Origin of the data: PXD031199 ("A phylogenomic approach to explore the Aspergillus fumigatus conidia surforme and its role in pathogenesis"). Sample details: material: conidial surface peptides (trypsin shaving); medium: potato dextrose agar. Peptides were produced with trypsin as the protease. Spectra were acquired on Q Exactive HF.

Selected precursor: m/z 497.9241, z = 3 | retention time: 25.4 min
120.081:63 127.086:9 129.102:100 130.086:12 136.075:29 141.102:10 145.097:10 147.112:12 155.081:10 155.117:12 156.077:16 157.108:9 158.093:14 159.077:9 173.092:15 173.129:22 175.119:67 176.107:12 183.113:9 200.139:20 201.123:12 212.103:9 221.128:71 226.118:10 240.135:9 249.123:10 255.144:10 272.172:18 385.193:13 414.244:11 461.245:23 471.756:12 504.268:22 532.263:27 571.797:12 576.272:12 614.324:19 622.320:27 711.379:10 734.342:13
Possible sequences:
- TFTAEDRAEAKPR - 99%
Modified residues: none; Error: +1.8 ppm; Matched intensity: 40%; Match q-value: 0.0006
Fragment matches:
120.081 immonium F
157.108 y1-H2O
158.093 y1-NH3
175.119 y1
221.128 a2
249.123 b2
255.144 y2-NH3
272.172 y2
414.244 y7 2+
471.756 y8 2+
571.797 y10 2+
622.320 y11 2+